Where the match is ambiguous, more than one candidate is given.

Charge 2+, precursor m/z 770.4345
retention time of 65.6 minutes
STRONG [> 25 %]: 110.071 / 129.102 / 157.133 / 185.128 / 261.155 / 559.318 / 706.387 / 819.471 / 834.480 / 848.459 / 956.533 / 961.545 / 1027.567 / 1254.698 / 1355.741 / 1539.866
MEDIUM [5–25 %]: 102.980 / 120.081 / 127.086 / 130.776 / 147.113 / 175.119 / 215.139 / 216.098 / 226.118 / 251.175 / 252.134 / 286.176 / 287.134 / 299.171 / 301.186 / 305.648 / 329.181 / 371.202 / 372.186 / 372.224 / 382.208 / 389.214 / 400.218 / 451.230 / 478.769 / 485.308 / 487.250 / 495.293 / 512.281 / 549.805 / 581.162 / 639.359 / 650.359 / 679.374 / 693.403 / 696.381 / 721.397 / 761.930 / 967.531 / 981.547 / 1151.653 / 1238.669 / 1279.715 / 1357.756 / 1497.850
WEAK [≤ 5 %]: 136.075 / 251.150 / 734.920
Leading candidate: ALTGGIAHLFK[Acetyl]QNK [very strong]
Mods: acetylation on K11
Elemental formula: C70H114N20O19
Theoretical neutral mass: 1538.8569 Da
Share of listed intensity explained: 75%
Observed mass: 1538.854 Da
Residues the ladder does not order: none
Marked peaks: 147.113 (y1); 261.155 (y2); 389.214 (y3); 559.318 (y4); 706.387 (y5); 819.471 (y6); 956.533 (y7); 478.769 (y7^2+); 1027.567 (y8); 1254.698 (y11); 1355.741 (y12); 734.920 (y13^2+); 185.128 (b2); 286.176 (b3); 400.218 (b5); 721.397 (b8); 834.480 (b9); 981.547 (b10); 1151.653 (b11); 1279.715 (b12); 129.102 (y1-18); 371.202 (y3-18); 372.186 (y3-17); 382.208 (b5-18); 495.293 (b6-18); 157.133 (a2); 372.224 (a5); 693.403 (a8); 1539.866 (precursor); 215.139 (internal LT); 216.098 (internal TGG); 251.150 (internal HL); 299.171 (internal K[Acetyl]Q); 329.181 (internal LTGG); 110.071 (imm H); 120.081 (imm F)

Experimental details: The sample was obtained from Mus musculus. The study asks how reduced PABPN1 levels cause muscle wasting by comparing proteome and acetylome of mouse muscles expressing shRNA against PABPN1 with control muscles. Acetylated peptides were enriched with anti-acetyl-lysine beads and analysed alongside total proteomes. Sample details: genotype: PABPN1 knockdown (shRNA); extract: acetyl-lysine peptide enrichment. Protease: trypsin. Run on Q Exactive.